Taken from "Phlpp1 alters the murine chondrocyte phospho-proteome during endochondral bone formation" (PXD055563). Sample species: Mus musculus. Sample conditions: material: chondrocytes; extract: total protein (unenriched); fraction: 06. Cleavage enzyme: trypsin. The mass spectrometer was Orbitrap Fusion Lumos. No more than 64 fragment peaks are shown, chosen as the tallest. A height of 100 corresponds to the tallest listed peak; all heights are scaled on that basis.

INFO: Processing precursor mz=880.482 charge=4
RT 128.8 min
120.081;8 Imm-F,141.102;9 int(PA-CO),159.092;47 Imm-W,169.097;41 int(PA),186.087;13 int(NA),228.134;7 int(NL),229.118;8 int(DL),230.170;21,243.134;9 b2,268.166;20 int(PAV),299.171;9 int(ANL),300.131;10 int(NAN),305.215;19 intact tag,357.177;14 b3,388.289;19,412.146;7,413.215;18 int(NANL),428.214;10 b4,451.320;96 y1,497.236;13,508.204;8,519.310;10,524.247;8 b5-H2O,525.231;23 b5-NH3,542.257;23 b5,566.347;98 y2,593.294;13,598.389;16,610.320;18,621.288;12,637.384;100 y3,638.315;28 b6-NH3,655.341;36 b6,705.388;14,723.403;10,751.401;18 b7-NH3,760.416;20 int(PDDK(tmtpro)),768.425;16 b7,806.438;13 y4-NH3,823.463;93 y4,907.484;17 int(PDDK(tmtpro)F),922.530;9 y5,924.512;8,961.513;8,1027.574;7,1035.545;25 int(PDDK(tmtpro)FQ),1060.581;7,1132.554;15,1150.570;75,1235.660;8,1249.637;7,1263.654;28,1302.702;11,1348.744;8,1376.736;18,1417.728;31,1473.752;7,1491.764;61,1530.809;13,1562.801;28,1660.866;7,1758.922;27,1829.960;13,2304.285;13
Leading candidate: IENANLIPAVPDDK(tmtpro)FQDLLDAVWADK(tmtpro) (confident)
PTMs: a TMTpro tag on K14 and a TMTpro tag on K26 | Molecular formula: C148[13C]14H254N34[15N]4O48 | Theoretical neutral mass: 3517.8954 Da | Explained intensity: 61% | Backbone bonds with an ion: 11 of 25 | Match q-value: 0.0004 | Protein: Thrombospondin-1 (Thbs1, P35441) | Protein positions: 61-86 | Organism: Mus musculus | Precursor neutral mass: 3517.899 Da | Order not fixed by the main ion series: I1-E2, P8-A21